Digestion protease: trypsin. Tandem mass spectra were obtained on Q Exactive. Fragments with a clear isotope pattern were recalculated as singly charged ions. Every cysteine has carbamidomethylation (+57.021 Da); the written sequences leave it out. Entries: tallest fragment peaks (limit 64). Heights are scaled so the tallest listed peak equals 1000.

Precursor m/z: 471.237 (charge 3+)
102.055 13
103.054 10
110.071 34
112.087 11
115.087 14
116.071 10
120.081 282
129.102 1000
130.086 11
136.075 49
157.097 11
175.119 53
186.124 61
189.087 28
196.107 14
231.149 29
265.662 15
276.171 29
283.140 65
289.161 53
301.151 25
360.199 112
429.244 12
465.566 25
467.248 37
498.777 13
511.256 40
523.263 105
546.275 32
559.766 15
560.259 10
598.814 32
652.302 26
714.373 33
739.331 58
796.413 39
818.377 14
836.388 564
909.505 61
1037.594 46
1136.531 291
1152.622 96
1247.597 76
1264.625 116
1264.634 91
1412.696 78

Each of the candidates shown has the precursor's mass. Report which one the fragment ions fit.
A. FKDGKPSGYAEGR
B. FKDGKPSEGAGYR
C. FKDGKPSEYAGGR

FKDGKPSEYAGGR, option C.

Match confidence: 99%
Marked peaks: y1 175.119, y3 289.161, y4 360.199, y5 523.263, y6 652.302, y7 739.331, y8 836.388, y10++ 511.256, y11 1136.531, y12 1264.625, b2 276.171, y8-H2O 818.377, y11-H2O++ 559.766, y11-NH3++ 560.259, y12-NH3 1247.597, p-NH3+++ 465.566, int GK 186.124, int KDG 301.151, int KDGK 429.244, immonium E 102.055, immonium R-NH3 112.087, immonium F 120.081, immonium Y 136.075